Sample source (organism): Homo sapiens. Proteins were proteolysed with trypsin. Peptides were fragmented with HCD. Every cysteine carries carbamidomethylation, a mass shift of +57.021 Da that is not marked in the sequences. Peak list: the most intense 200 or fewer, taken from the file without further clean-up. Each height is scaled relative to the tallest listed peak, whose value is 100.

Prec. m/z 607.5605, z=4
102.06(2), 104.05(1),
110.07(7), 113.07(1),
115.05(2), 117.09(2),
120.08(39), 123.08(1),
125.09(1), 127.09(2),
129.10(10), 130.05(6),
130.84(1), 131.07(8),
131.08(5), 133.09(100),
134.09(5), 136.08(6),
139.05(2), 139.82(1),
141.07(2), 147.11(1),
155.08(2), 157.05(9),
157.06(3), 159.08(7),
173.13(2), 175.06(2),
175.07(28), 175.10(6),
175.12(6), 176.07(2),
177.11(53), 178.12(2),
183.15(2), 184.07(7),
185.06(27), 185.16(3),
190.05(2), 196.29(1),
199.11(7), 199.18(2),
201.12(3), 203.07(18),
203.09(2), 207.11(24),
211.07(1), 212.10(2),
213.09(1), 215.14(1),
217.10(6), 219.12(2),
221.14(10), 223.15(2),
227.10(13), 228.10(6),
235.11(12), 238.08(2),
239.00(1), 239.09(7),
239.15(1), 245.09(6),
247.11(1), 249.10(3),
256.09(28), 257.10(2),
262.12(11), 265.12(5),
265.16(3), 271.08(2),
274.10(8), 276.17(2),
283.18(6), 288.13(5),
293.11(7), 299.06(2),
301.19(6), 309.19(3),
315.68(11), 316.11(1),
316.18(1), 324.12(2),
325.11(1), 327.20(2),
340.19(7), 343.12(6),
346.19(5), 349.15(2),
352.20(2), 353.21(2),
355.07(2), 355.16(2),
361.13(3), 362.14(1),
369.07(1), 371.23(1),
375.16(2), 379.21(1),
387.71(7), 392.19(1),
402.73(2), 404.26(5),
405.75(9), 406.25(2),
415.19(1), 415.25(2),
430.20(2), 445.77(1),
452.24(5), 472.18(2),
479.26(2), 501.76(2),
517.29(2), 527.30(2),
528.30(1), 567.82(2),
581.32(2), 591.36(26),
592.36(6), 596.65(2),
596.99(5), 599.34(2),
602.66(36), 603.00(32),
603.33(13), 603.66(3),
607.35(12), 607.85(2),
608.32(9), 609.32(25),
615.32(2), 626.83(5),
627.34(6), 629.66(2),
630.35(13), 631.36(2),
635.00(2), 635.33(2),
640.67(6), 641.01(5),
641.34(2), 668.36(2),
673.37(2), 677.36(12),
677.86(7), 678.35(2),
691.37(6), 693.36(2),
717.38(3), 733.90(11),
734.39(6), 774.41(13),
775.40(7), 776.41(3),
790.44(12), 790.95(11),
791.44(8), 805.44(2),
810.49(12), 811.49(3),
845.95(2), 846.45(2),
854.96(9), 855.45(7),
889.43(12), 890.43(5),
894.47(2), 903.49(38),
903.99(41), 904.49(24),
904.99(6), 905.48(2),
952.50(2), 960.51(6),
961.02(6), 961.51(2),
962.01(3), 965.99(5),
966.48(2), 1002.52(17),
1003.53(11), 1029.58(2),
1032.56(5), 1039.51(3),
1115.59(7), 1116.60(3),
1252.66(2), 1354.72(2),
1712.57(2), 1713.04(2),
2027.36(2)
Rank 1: DSASFNPELLTHILDGSPEKTR
Match confidence: 99%
Elemental formula: C105H167N29O37
Mass error: +2.1 ppm
Bond coverage: 19 of 21
Protein match: Peroxisomal acyl-coenzyme A oxidase 1 (ACOX1, Q15067)
Organism: Homo sapiens
Observed mass: 2426.213 Da
Matched peaks:
m/z 102.06: imm E
m/z 110.07: imm H
m/z 120.08: imm F
m/z 131.08: internal SA-CO
m/z 141.07: internal SA-H2O
m/z 159.08: internal SA
m/z 175.07: a2
m/z 175.12: y1
m/z 176.07: a2 iso1
m/z 185.06: b2-H2O
m/z 199.11: internal PE-CO
m/z 203.07: b2
m/z 207.11: internal SF-CO
m/z 212.10: internal NP
m/z 215.14: internal LT
m/z 217.10: internal SF-H2O
m/z 227.10: internal PE
m/z 235.11: internal SF
m/z 256.09: b3-H2O
m/z 257.10: b3-H2O iso1
m/z 262.12: internal FN
m/z 274.10: b3
m/z 276.17: y2
m/z 315.68: y5^2+
m/z 316.18: y5^2+ iso1
m/z 340.19: internal PEL
m/z 343.12: b4-H2O
m/z 349.15: internal SFN
m/z 352.20: internal LTH
m/z 361.13: b4
m/z 362.14: b4 iso1
m/z 387.71: y7^2+
m/z 404.26: y3
m/z 479.26: internal HILD
m/z 501.76: y9^2+
m/z 527.30: y14^3+
m/z 602.66: y16^3+
m/z 603.00: y16^3+ iso1
m/z 603.33: y16^3+ iso2
m/z 603.66: y16^3+ iso3
m/z 626.83: y11^2+
m/z 627.34: y11^2+ iso1
m/z 630.35: y5
m/z 631.36: y5 iso1
m/z 640.67: y17^3+
m/z 641.01: y17^3+ iso1
m/z 641.34: y17^3+ iso2
m/z 668.36: y12-H2O^2+
m/z 677.36: y12^2+
m/z 677.86: y12^2+ iso1
m/z 691.37: internal PELLTH
m/z 717.38: y6
m/z 733.90: y13^2+
m/z 774.41: y7
m/z 790.44: y14^2+
m/z 790.95: y14^2+ iso1
m/z 791.44: y14^2+ iso2
m/z 845.95: y15-H2O^2+
m/z 846.45: y15-H2O^2+ iso1
m/z 854.96: y15^2+
m/z 889.43: y8
m/z 890.43: y8 iso1
m/z 894.47: y16-H2O^2+
m/z 903.49: y16^2+
m/z 903.99: y16^2+ iso1
m/z 904.49: y16^2+ iso2
m/z 904.99: y16^2+ iso3
m/z 960.51: y17^2+
m/z 1002.52: y9
m/z 1003.53: y9 iso1
m/z 1115.59: y10
m/z 1116.60: y10 iso1
m/z 1252.66: y11